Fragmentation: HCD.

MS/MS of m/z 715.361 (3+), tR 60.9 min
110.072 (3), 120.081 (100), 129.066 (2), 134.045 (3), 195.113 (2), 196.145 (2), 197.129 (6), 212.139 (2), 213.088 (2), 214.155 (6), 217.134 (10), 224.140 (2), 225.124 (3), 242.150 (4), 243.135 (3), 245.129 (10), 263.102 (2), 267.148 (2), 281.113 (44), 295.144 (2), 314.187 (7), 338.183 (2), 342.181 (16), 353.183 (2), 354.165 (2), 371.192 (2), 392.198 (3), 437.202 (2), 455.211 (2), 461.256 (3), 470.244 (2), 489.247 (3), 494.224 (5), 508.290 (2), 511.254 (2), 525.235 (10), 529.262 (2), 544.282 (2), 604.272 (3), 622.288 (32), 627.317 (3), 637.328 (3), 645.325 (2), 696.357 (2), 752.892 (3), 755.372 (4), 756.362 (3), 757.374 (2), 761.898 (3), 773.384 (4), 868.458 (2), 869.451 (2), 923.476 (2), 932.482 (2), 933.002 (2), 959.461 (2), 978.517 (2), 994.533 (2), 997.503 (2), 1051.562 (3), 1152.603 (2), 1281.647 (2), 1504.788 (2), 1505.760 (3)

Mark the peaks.
| m/z | ion |
|---|---|
| 134.045 | y1 +D |
| 281.113 | y2 +F |
| 525.235 | y4 +PF |
| 622.288 | y5 +P |
| 959.461 | y8 +SHL |
| 242.150 | b2 +QI |
| 371.192 | b3 +E |
| 529.262 | b5 +TG |
| 773.384 | b7 +PF |
| 761.898 | b14²⁺ |
| 932.482 | b17²⁺ +PPF |
| 263.102 | y2-H2O |
| 604.272 | y5-H2O |
| 224.140 | b2-H2O |
| 225.124 | b2-NH3 |
| 353.183 | b3-H2O |
| 354.165 | b3-NH3 |
| 455.211 | b4-NH3 |
| 511.254 | b5-H2O |
| 755.372 | b7-H2O |
| 756.362 | b7-NH3 |
| 868.458 | b8-H2O |
| 997.503 | b9-H2O |
| 696.357 | b13-H2O²⁺ |
| 1504.788 | b14-H2O |
| 1505.760 | b14-NH3 |
| 752.892 | b14-H2O²⁺ |
| 923.476 | b17-H2O²⁺ |
| 214.155 | a2 |
| 195.113 | int PP |
| 217.134 | int PF-CO |
| 243.135 | int IE |
| 245.129 | int PF |
| 267.148 | int FF-CO |
| 295.144 | int FF |
| 338.183 | int SHL |
| 342.181 | int PPF |
| 392.198 | int PFF |
| 489.247 | int PPFF |
| 110.072 | Imm-H |
| 120.081 | Imm-F |

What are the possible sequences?
QIETGPFLEAVSHLPPFFD (0.99)

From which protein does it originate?
Glycolipid transfer protein (GLTP, Q9NZD2), residues 17 to 35.

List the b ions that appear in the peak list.
b2, b3, b5, b7, b14 and b17.

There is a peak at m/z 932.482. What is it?
Ion: b17²⁺. m/z: 932.482. Corresponds to the first 17 residues (QIETGPFLEAVSHLPPF), charge 2+.

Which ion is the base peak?
The ion observed at m/z 120.081 is Imm-F. It represents the immonium ion of phenylalanine.